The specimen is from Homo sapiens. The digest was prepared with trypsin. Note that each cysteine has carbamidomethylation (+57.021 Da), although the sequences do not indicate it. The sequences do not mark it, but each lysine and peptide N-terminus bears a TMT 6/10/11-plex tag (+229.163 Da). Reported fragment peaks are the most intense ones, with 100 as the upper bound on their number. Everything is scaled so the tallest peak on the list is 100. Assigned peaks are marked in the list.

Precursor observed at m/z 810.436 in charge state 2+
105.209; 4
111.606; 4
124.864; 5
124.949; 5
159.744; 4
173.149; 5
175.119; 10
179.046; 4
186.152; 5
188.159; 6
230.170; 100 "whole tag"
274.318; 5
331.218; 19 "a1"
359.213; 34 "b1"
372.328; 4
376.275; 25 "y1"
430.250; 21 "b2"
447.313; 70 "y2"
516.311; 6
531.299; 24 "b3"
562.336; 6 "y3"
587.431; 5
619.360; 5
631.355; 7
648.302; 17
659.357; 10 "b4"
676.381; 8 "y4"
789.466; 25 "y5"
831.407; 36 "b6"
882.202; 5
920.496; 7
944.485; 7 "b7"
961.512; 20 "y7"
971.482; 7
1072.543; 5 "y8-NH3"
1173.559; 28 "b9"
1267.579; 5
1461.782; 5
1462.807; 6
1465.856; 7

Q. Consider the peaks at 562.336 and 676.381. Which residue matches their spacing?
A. The two peaks differ by 114.045; this matches asparagine (N), residue mass 114.043.

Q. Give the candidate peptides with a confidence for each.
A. EATQGDLNDAK (confidence 0.99)

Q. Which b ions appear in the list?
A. b1, b2, b3, b4, b6, b7 and b9.

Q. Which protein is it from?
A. Mitotic checkpoint serine/threonine-protein kinase BUB1 (BUB1, O43683), residues 803 to 813.

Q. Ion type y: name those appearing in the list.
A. y1, y2, y3, y4, y5 and y7.